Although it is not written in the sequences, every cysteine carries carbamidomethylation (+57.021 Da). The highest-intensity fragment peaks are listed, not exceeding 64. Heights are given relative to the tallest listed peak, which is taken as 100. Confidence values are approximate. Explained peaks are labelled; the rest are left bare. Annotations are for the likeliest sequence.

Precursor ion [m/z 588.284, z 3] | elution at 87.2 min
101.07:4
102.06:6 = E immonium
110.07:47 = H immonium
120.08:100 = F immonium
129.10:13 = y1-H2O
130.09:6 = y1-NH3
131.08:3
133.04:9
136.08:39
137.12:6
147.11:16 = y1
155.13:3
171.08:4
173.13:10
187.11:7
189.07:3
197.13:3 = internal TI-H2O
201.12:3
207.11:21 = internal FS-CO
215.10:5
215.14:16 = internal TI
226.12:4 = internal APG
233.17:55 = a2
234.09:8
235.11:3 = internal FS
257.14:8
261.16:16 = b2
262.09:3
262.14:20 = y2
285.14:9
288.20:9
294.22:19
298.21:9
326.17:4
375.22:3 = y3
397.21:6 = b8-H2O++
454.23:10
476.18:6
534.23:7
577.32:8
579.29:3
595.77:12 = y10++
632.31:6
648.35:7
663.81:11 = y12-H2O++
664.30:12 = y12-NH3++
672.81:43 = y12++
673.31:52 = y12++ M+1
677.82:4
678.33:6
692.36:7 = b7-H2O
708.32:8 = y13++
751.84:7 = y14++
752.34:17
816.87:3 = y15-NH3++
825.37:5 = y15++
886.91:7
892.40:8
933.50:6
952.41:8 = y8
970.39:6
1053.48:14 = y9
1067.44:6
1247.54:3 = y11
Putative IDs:
1) LFSAPGHTEESMTIDK	99%
PTMs: none
Formula: C76H119N19O27S
Calculated mass: 1761.8244 Da
Intensity explained: 65%
From protein: Proliferation marker protein Ki-67 (MKI67, P46013)
Residues: 2565-2580
Species: Homo sapiens
Residues whose order the peaks leave open: E9-T13

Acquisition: Source species: Homo sapiens. Recorded for this sample: material: cultured cells; method: SILAC triplex (light, medium, heavy), Q Exactive HCD DDA; mixed cell types: embryonic stem cells, embryonic stem cell-derived MSC, bone marrow-derived MSC; extract: nuclear protein fraction; fraction: 2. Fragmented by HCD.